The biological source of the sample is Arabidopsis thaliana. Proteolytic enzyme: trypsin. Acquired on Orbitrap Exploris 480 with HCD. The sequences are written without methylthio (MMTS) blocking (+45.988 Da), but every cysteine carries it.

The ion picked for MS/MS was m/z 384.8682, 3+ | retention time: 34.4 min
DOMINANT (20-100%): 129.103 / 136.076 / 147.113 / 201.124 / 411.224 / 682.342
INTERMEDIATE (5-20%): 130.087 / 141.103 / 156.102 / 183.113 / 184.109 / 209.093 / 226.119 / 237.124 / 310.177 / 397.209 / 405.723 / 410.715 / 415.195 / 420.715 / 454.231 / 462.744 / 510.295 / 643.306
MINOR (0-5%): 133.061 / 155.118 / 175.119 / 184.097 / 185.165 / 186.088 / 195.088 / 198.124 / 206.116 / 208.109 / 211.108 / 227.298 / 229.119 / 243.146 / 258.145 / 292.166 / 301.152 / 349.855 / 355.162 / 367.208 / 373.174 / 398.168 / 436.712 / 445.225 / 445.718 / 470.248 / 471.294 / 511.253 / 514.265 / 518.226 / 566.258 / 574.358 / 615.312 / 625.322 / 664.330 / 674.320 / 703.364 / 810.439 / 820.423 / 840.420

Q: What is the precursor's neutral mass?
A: Multiplying (m/z − 1.00728) by 3 gives a neutral mass of 1151.583 Da.

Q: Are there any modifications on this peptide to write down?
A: None.

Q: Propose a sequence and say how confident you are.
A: DINKGDVTYK
Confidence: 0.99

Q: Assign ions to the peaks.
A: 201.12 a2, 129.10 y1-H2O, 682.34 y6, 147.11 y1, 411.22 y3, 136.08 immonium Y, 310.18 y2, 130.09 y1-NH3, 462.74 y8++, 454.23 b4-NH3, 405.72 y7++, 643.31 b6, 510.30 y4, 397.21 y7-NH3++, 415.20 int NKGD, 243.15 int NK, 229.12 b2, 625.32 y5, 810.44 y7, 664.33 y6-H2O, 206.12 y3++, 615.31 a6, 511.25 b5-NH3, 301.15 int KGD, 292.17 y2-H2O, 373.17 int GDVT, 211.11 b2-H2O

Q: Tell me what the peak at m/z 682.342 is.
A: It is y6 at m/z 682.342: the last 6 residues (GDVTYK), charge 1+.

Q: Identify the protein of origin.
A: Late embryogenesis abundant protein At3g53040 (At3g53040, Q9LF88), residues 30 to 39; number of other genes with the same peptide: 3.

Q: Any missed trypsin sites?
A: Yes, 1; the enzyme did not cut after K4.